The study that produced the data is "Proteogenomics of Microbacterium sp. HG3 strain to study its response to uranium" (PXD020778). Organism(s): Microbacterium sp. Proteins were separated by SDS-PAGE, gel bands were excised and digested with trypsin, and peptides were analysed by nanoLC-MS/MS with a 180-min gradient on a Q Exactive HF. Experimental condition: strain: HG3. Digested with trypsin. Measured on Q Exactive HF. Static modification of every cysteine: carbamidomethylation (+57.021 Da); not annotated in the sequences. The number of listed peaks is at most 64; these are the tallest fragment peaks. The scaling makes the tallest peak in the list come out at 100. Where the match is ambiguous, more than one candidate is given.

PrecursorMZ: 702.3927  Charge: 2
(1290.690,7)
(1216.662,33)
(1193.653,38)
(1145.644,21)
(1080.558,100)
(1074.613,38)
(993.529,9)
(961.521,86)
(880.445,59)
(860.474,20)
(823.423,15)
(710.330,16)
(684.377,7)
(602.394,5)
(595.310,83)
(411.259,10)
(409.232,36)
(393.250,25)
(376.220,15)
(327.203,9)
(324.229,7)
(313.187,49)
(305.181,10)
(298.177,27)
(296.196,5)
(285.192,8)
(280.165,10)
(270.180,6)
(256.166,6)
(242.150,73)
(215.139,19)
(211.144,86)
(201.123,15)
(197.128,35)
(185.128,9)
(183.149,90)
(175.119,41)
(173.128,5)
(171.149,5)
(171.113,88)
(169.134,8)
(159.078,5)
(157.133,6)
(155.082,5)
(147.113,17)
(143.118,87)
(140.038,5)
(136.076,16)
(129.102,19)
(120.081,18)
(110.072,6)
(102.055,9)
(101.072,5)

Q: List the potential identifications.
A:
1. LPISLGLDWPHR, 99%

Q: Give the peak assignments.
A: immonium H at 110.072; int LG-CO at 143.118; int LG at 171.113; int IS-CO at 173.128; y1 at 175.119; a2 at 183.149; int IS at 201.123; b2 at 211.144; int PIS-H2O at 280.165; int PIS at 298.177; b3 at 324.229; b4-H2O at 393.250; y3 at 409.232; b4 at 411.259; y4 at 595.310; y5 at 710.330; y6 at 823.423; y7 at 880.445; y8 at 993.529; b10-H2O at 1074.613; y9 at 1080.558; y10 at 1193.653; y11 at 1290.690

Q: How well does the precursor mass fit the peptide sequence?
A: The error is -0.9 ppm, given a calculated m/z of 702.3933.